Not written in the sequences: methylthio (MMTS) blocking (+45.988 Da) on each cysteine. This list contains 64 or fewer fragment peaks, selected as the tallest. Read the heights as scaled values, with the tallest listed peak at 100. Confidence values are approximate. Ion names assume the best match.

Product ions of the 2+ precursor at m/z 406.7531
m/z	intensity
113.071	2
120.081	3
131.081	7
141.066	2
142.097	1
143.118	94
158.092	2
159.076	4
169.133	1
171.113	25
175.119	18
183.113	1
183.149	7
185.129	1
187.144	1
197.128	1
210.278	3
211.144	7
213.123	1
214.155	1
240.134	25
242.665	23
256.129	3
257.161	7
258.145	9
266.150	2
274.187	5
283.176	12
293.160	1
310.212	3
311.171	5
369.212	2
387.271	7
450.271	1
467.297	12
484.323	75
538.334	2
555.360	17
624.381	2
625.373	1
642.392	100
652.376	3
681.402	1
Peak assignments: y(1) +R at 175.119; y(2) +V at 274.187; y(3) +L at 387.271; y(4) +P at 484.323; y(4)(2+) at 242.665; y(5) +A at 555.360; y(6) +S at 642.392; b(2) +VA at 171.113; b(3) +S at 258.145; y(1)-NH3 at 158.092; y(2)-NH3 at 257.161; y(4)-NH3 at 467.297; y(5)-NH3 at 538.334; y(6)-H2O at 624.381; b(3)-H2O at 240.134; b(4)-H2O at 311.171; a(2) at 143.118; internal AS-CO at 131.081; internal AS-H2O at 141.066; internal AS at 159.076; internal PL-CO at 183.149; internal PL at 211.144; internal SAP at 256.129; internal PLV at 310.212; internal SAPL at 369.212
Assignment: VASAPLVR
Estimated confidence: 0.50
Next best: VASALPVR (0.25)
These differ by one swap of neighbours.
Measured neutral mass: 811.492 Da

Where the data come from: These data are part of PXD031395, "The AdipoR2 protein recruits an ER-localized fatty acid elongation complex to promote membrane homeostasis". Species listed for the study: Caenorhabditis elegans and Homo sapiens. Recorded for this sample: strain: HEK293; material: cells; genotype: HA::AdipoR2 stable expression; extract: anti-HA immunoprecipitate; method: Q Exactive HF, HCD. The proteins had been digested by trypsin. Frag. method: HCD.